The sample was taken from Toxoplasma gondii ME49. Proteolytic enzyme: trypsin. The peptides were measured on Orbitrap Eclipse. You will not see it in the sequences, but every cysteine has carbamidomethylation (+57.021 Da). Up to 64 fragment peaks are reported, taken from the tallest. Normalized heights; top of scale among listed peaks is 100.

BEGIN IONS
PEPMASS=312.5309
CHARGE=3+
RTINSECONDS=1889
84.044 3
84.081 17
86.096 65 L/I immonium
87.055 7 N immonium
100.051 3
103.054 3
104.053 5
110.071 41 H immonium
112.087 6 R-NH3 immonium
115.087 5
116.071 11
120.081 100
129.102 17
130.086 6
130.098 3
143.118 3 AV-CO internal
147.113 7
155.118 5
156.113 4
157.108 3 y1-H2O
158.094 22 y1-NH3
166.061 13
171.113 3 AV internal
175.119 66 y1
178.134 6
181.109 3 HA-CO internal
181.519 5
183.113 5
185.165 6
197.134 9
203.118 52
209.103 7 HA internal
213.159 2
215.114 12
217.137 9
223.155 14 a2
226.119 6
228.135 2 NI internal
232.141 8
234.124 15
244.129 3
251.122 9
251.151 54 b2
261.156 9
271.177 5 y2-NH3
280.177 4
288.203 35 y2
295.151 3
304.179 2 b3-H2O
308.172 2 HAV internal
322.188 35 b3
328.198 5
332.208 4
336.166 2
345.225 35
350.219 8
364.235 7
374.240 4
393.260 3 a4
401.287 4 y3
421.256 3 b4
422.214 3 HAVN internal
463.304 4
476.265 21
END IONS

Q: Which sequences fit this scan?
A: LHAVNILR
ID confidence: firm, 99%

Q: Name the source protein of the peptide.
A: Uncharacterized protein (TGME49_264890, S8EZD2), residues 119 to 126.